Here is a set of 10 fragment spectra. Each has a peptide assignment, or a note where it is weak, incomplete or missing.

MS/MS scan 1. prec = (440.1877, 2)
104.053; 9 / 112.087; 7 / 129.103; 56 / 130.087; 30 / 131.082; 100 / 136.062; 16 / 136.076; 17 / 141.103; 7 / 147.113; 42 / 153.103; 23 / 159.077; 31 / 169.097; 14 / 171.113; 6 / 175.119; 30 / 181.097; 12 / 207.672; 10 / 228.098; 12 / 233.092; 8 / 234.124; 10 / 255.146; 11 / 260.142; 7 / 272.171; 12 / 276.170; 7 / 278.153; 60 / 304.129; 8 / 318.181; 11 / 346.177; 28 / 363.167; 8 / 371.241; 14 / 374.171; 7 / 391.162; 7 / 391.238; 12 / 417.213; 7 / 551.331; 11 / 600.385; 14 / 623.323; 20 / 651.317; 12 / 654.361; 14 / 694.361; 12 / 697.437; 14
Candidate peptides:
- SAS[+79.9663]YLMK, probability 0.99
Matched intensity: 56%
Source protein: CBM21 domain-containing protein (NCU08779, U9W3Q8)
Protein's organism: Neurospora crassa
Interpreted peaks:
m/z 147.113: y1
m/z 278.153: y2
m/z 391.238: y3
m/z 159.077: b2
m/z 129.103: y1-H2O
m/z 130.087: y1-NH3
m/z 260.142: y2-H2O
m/z 623.323: y5-H3PO4
m/z 694.361: y6-H3PO4
m/z 228.098: b3-H3PO4
m/z 391.162: b4-H3PO4
m/z 131.082: a2
m/z 104.053: Imm-M
m/z 136.076: Imm-Y

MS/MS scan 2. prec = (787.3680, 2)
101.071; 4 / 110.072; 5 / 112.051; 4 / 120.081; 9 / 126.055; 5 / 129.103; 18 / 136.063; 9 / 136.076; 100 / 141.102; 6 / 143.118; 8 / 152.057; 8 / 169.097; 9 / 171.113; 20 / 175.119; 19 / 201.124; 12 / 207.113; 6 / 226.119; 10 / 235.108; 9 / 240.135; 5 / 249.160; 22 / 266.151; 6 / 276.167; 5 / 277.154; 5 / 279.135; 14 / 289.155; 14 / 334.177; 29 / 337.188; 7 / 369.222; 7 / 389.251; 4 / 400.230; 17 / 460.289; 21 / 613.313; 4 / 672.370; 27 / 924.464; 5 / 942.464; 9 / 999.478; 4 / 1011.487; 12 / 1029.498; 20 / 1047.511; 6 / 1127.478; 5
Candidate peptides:
- VAYISGGSS[+79.9663]PDALTR, probability 0.70
- VAYISGGS[+79.9663]SPDALTR, probability 0.20
Source protein: Uncharacterized protein (NCU01451, F5HIM5)
Protein's organism: Neurospora crassa
Interpreted peaks for the leading candidate:
m/z 175.119: y1
m/z 276.167: y2
m/z 389.251: y3
m/z 460.289: y4
m/z 672.370: y6
m/z 1127.478: y11
m/z 171.113: b2
m/z 334.177: b3
m/z 942.464: y10-H3PO4
m/z 1029.498: y11-H3PO4
m/z 143.118: a2
m/z 201.124: internal IS
m/z 207.113: internal AY-CO
m/z 235.108: internal AY
m/z 249.160: internal YI-CO
m/z 277.154: internal YI
m/z 136.076: Imm-Y

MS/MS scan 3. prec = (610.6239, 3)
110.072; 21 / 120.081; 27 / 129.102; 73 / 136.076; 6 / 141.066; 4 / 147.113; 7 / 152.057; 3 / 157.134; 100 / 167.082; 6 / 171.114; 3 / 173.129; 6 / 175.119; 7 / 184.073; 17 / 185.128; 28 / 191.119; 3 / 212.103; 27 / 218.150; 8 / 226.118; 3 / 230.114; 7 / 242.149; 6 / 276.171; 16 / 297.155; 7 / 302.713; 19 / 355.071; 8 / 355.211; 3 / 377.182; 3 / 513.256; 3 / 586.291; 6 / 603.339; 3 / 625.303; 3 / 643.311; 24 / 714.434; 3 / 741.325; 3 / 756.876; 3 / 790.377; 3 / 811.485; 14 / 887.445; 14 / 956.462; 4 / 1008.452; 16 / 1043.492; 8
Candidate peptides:
- ALGTAFKSS[+79.9663]PFGGSSHAK, probability 0.90
- ALGTAFKS[+79.9663]SPFGGSSHAK, probability 0.10
Matched intensity: 74%
Source protein: Small ribosomal subunit protein uS12 (crp-28, Q9HE74)
Protein's organism: Neurospora crassa
Interpreted peaks for the leading candidate:
m/z 147.113: y1
m/z 218.150: y2
m/z 355.211: y3
m/z 586.291: y6
m/z 643.311: y7
m/z 790.377: y8
m/z 887.445: y9
m/z 185.128: b2
m/z 242.149: b3
m/z 129.102: y1-H2O
m/z 625.303: y7-H2O
m/z 956.462: y10-H3PO4
m/z 1043.492: y11-H3PO4
m/z 157.134: a2
m/z 171.114: internal LG
m/z 212.103: internal GTA-H2O
m/z 230.114: internal GTA
m/z 276.171: internal FK
m/z 377.182: internal GTAF
m/z 110.072: Imm-H
m/z 120.081: Imm-F

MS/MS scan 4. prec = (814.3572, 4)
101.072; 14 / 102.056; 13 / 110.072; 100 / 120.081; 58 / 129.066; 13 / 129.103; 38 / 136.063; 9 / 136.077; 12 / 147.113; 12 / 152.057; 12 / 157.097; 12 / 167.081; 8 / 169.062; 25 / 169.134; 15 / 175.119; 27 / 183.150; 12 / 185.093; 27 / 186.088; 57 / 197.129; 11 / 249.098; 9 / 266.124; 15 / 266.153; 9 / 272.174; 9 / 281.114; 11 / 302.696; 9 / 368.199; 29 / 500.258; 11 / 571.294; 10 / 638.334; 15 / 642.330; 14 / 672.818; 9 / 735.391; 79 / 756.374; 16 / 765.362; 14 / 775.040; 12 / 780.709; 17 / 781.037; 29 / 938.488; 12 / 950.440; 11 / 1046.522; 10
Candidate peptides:
- GQLEEQHQPIALHS[+79.9663]QSSMHS[+79.9663]LNAAHTSR, probability 0.30
- GQLEEQHQPIALHSQSS[+79.9663]MHS[+79.9663]LNAAHTSR, probability 0.25
- GQLEEQHQPIALHSQS[+79.9663]SMHS[+79.9663]LNAAHTSR, probability 0.20
- GQLEEQHQPIALHS[+79.9663]QSS[+79.9663]MHSLNAAHTSR, probability 0.05
Interpreted peaks for the leading candidate:
m/z 175.119: y1
m/z 500.258: y4
m/z 571.294: y5
m/z 642.330: y6
m/z 756.374: y7
m/z 186.088: b2
m/z 950.440: b8
m/z 938.488: y9-H3PO4
m/z 169.062: b2-NH3
m/z 101.072: Imm-Q
m/z 102.056: Imm-E
m/z 110.072: Imm-H

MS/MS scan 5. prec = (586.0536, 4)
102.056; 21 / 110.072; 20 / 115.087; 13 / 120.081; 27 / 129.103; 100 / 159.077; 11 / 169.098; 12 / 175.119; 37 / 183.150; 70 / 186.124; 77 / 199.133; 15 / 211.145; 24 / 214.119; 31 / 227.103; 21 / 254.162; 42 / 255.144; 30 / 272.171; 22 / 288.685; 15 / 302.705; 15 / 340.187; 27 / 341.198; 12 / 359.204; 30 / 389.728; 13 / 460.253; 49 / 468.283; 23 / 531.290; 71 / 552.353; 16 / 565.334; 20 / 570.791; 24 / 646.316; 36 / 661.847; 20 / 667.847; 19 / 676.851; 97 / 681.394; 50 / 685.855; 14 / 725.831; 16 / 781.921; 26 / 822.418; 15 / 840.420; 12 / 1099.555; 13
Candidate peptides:
- NVKPIEPIPRPSS[+79.9663]VTDATSPR, probability 0.45
- NVKPIEPIPRPS[+79.9663]SVTDATSPR, probability 0.40
- NVKPIEPIPRPSSVT[+79.9663]DATSPR, probability 0.15
Source protein: COPII coat assembly protein sec16 (sec16, Q9HEC9)
Protein's organism: Neurospora crassa
Interpreted peaks for the leading candidate:
m/z 175.119: y1
m/z 272.171: y2
m/z 359.204: y3
m/z 460.253: y4
m/z 531.290: y5
m/z 646.316: y6
m/z 725.831: y13 2+
m/z 214.119: b2
m/z 552.353: b5
m/z 681.394: b6
m/z 341.198: b6 2+
m/z 389.728: b7 2+
m/z 254.162: y2-H2O
m/z 255.144: y2-NH3
m/z 676.851: y13-H3PO4 2+
m/z 781.921: y15-H3PO4 2+
m/z 186.124: a2
m/z 183.150: internal PI-CO
m/z 211.145: internal PI
m/z 227.103: internal EP
m/z 340.187: internal PIE
m/z 468.283: internal KPIE
m/z 102.056: Imm-E

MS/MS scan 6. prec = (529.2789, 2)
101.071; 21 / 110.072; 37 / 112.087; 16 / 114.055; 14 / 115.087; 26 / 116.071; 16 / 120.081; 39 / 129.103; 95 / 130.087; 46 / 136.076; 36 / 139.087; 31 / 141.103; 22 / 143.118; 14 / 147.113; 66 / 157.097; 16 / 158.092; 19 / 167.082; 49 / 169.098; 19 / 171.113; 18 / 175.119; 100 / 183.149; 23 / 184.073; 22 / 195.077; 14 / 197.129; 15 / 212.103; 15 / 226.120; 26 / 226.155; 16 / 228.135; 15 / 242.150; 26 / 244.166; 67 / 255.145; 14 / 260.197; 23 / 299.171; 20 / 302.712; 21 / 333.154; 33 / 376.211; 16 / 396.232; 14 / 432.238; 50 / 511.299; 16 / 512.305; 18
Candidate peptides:
- [+42.0106]-ASGTLDNLPK, probability 0.90
Matched intensity: 26%
Source protein: Phosphotransferase (emp-1, V5IP39)
Protein's organism: Neurospora crassa
Interpreted peaks:
m/z 147.113: y1
m/z 244.166: y2
m/z 114.055: b1
m/z 129.103: y1-H2O
m/z 130.087: y1-NH3
m/z 226.155: y2-H2O

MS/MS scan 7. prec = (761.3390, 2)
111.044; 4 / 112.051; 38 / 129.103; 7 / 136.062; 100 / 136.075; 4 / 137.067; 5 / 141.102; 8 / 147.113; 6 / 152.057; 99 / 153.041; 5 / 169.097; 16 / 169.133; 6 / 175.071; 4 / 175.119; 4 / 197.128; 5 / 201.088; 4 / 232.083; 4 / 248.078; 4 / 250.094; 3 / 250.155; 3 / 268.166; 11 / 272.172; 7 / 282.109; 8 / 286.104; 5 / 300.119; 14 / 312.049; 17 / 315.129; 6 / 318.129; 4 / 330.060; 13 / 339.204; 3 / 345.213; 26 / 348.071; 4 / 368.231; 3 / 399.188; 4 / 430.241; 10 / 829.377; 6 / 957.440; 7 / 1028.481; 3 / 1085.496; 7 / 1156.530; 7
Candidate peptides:
- APVAGAGAS[+79.9663]GASDGTPR, probability 0.60
- APVAGAGASGAS[+79.9663]DGTPR, probability 0.35
Source protein: 26S proteasome regulatory subunit RPN2 (rpn-2, Q7S0G3)
Protein's organism: Neurospora crassa
Interpreted peaks for the leading candidate:
m/z 175.119: y1
m/z 272.172: y2
m/z 430.241: y4
m/z 169.097: b2
m/z 268.166: b3
m/z 339.204: b4
m/z 829.377: y9-H3PO4
m/z 957.440: y11-H3PO4
m/z 1028.481: y12-H3PO4
m/z 1085.496: y13-H3PO4
m/z 1156.530: y14-H3PO4
m/z 250.155: b3-H2O
m/z 141.102: a2

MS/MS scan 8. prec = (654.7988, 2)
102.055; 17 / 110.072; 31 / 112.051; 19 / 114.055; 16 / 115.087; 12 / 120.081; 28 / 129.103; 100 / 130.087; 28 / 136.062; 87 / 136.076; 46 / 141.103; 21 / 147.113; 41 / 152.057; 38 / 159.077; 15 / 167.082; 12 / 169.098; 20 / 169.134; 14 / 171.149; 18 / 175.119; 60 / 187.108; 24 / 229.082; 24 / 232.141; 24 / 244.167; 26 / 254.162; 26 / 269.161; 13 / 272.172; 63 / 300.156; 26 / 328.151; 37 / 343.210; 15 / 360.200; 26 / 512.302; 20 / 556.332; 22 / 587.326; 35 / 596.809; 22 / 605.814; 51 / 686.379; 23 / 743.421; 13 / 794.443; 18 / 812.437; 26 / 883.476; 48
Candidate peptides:
- RPSDS[+79.9663]LTEPAR, probability 0.60
- RPS[+79.9663]DSLTEPAR, probability 0.30
Source protein: IQ calmodulin-binding motif domain-containing protein (NCU09270, Q7S1N7)
Protein's organism: Neurospora crassa
Interpreted peaks for the leading candidate:
m/z 175.119: y1
m/z 343.210: y3
m/z 686.379: y6
m/z 254.162: b2
m/z 605.814: parent-H3PO4 2+
m/z 102.055: Imm-E

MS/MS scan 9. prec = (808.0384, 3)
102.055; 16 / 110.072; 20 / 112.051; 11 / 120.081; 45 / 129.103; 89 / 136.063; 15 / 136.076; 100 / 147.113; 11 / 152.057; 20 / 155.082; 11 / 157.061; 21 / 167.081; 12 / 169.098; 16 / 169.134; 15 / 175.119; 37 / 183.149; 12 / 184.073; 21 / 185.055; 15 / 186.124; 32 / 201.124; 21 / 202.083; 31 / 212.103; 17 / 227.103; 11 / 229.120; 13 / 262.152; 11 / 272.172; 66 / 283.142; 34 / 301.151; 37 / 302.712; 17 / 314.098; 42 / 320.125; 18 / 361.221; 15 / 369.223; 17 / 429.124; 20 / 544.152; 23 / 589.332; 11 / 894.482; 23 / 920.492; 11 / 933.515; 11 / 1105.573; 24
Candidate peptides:
- NSVLSNYSSPST[+79.9663]PNPAHLDVSR, probability 0.35
- NSVLSNYSS[+79.9663]PSTPNPAHLDVSR, probability 0.30
- NSVLSNYSSPS[+79.9663]TPNPAHLDVSR, probability 0.10
- NSVLSNYS[+79.9663]SPSTPNPAHLDVSR, probability 0.05
Interpreted peaks for the leading candidate:
m/z 175.119: y1
m/z 262.152: y2
m/z 361.221: y3
m/z 589.332: y5
m/z 894.482: y8
m/z 1105.573: y10
m/z 202.083: b2
m/z 301.151: b3
m/z 184.073: b2-H2O
m/z 185.055: b2-NH3
m/z 283.142: b3-H2O
m/z 110.072: Imm-H
m/z 136.076: Imm-Y

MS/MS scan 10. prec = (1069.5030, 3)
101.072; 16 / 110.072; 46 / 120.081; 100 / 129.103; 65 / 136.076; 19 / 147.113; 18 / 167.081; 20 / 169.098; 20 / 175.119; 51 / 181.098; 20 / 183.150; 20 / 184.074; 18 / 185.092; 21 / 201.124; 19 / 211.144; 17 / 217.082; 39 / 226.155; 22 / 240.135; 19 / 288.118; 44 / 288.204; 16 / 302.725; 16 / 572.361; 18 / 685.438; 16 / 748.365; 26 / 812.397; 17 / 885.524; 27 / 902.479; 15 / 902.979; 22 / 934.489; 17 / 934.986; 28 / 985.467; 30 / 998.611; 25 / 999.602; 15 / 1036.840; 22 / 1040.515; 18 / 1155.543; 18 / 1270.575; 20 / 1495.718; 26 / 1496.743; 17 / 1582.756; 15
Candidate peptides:
- SEAIASSRNS[+79.9663]PLSMLSPKDDVETNFAFGR, probability 0.50
- SEAIAS[+79.9663]SRNSPLSMLSPKDDVETNFAFGR, probability 0.20
- SEAIASS[+79.9663]RNSPLSMLSPKDDVETNFAFGR, probability 0.10
Source protein: SURF6-domain-containing protein (NCU06090, Q7S482)
Protein's organism: Neurospora crassa
Interpreted peaks for the leading candidate:
m/z 175.119: y1
m/z 812.397: y7
m/z 1040.515: y9
m/z 1155.543: y10
m/z 1270.575: y11
m/z 1495.718: y13
m/z 748.365: y13 2+
m/z 1582.756: y14
m/z 217.082: b2
m/z 288.118: b3
m/z 985.467: b10-H3PO4
m/z 1036.840: parent-H3PO4 3+
m/z 167.081: internal SP-H2O
m/z 183.150: internal PL-CO
m/z 185.092: internal SP
m/z 201.124: internal LS
m/z 211.144: internal PL
m/z 226.155: internal PK
m/z 120.081: Imm-F

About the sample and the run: Sampled organism(s): Neurospora crassa. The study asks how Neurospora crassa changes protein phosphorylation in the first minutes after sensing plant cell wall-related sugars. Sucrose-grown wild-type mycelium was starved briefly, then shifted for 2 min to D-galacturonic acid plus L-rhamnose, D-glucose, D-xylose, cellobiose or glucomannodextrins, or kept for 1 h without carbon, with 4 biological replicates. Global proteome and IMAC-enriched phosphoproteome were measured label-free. Digest: trypsin. The spectra were recorded on Q Exactive.